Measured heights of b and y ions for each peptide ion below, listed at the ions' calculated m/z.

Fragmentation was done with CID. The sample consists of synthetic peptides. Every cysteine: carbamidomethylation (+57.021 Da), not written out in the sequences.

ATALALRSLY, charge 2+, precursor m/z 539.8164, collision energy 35
173.0921 [5] [b2]
182.0812 [34] [y1]
244.1292 [5] [b3]
295.1652 [13] [y2]
349.2214 [2] [b7++]
357.2133 [16] [b4]
382.1973 [11] [y3]
392.7374 [13] [b8++]
428.2504 [27] [b5]
449.2794 [62] [b9++]
453.7740 [13] [y8++]
504.2979 [2] [y9++]
651.3824 [52] [y5]
697.4355 [26] [b7]
722.4196 [45] [y6]
784.4676 [33] [b8]
835.5036 [13] [y7]
897.5516 [100] [b9]
906.5407 [11] [y8]

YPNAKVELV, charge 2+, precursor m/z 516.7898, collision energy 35
231.1703 [7] [y2]
261.1234 [11] [b2]
375.1663 [3] [b3]
386.7318 [2] [y7++]
401.7083 [9] [b7++]
435.2582 [100] [y8++]
446.2034 [6] [b4]
458.2504 [33] [b8++]
459.2813 [14] [y4]
574.2984 [4] [b5]
587.3763 [8] [y5]
658.4134 [8] [y6]
673.3668 [5] [b6]
772.4564 [31] [y7]
802.4094 [16] [b7]
869.5091 [8] [y8]
915.4935 [18] [b8]

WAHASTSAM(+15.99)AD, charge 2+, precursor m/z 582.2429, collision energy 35
205.0819 [11] [y2]
258.1237 [1] [b2]
352.1173 [12] [y3]
395.1826 [3] [b3]
406.6879 [4] [b8++]
423.1544 [7] [y4]
453.6847 [4] [y9++]
466.2197 [12] [b4]
480.2056 [53] [b9++]
489.2033 [6] [y10++]
510.1864 [8] [y5]
515.7242 [100] [b10++]
553.2518 [7] [b5]
611.2341 [5] [y6]
654.2994 [11] [b6]
698.2662 [5] [y7]
741.3315 [6] [b7]
769.3033 [4] [y8]
812.3686 [22] [b8]
906.3622 [3] [y9]
959.4040 [44] [b9]

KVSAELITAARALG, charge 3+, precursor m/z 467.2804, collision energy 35
189.1234 [2] [y2]
228.1707 [2] [b2]
279.6715 [5] [y6++]
315.2027 [1] [b3]
330.1954 [31] [y7++]
371.2289 [19] [b7++]
386.2398 [4] [b4]
416.2616 [11] [y4]
421.7527 [27] [b8++]
457.2713 [10] [b9++]
487.2987 [32] [y5]
492.7899 [4] [b10++]
515.2824 [4] [b5]
558.3358 [15] [y6]
570.8404 [10] [b11++]
586.8353 [1] [y12++]
606.3589 [100] [b12++]
628.3665 [19] [b6]
659.3835 [21] [y7]
662.9010 [21] [b13++]
741.4505 [16] [b7]
842.4982 [3] [b8]

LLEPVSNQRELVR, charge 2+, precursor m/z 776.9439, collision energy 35
227.1754 [1] [b2]
387.2714 [7] [y3]
501.2780 [2] [y8++]
516.3140 [4] [y4]
599.3386 [100] [y10++]
640.3539 [1] [b11++]
663.8599 [5] [y11++]
720.4019 [2] [y12++]
753.4141 [1] [b7]
1037.5739 [2] [b9]
1166.6165 [7] [b10]
1197.6698 [2] [y10]
1279.7004 [2] [b11]
1378.7689 [13] [b12]

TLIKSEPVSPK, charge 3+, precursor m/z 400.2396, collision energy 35
215.1390 [11] [b2]
264.1630 [6] [y5++]
328.2231 [1] [b3]
331.1976 [2] [y3]
336.7000 [2] [b6++]
436.2478 [2] [y8++]
492.7899 [100] [y9++]
527.3188 [4] [y5]
549.3319 [2] [y10++]
672.3926 [2] [b6]
743.3934 [3] [y7]

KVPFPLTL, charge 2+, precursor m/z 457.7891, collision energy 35
132.1019 [5] [y1]
228.1707 [29] [b2]
233.1496 [42] [y2]
285.1759 [3] [b5++]
325.2234 [7] [b3]
346.2336 [2] [y3]
392.2418 [80] [b7++]
443.2864 [100] [y4]
472.2918 [86] [b4]
569.3446 [3] [b5]
590.3548 [12] [y5]
682.4286 [61] [b6]
687.4076 [69] [y6]
783.4763 [53] [b7]

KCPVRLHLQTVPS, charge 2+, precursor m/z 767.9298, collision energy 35
566.8240 [2] [b9++]
617.3479 [5] [b10++]
644.3614 [3] [y6]
666.8821 [100] [b11++]
703.8823 [3] [y12++]
715.4084 [6] [b12++]
891.4982 [2] [b7]
1004.5822 [2] [b8]
1246.7267 [4] [y11]
1332.7568 [4] [b11]

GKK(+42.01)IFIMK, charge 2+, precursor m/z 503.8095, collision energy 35
147.1128 [5] [y1]
186.1237 [18] [b2]
278.1533 [24] [y2]
356.2292 [27] [b3]
365.2365 [2] [b6++]
391.2374 [16] [y3]
411.2513 [4] [y6++]
430.7568 [5] [b7++]
469.3133 [18] [b4]
475.2988 [11] [y7++]
538.3058 [31] [y4]
616.3817 [14] [b5]
651.3898 [63] [y5]
729.4658 [36] [b6]
821.4954 [100] [y6]
860.5063 [44] [b7]

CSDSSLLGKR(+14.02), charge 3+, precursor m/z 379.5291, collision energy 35
187.6292 [4] [y3++]
189.1346 [8] [y1]
244.1712 [16] [y4++]
248.0699 [7] [b2]
300.7132 [9] [y5++]
317.2296 [4] [y2]
344.2292 [17] [y6++]
363.0969 [6] [b3]
374.2510 [28] [y3]
387.7452 [34] [y7++]
445.2587 [100] [y8++]
450.1289 [1] [b4]
474.7264 [2] [b9++]
487.3351 [20] [y4]
488.7747 [65] [y9++]
537.1609 [6] [b5]
600.4191 [2] [y5]
650.2450 [6] [b6]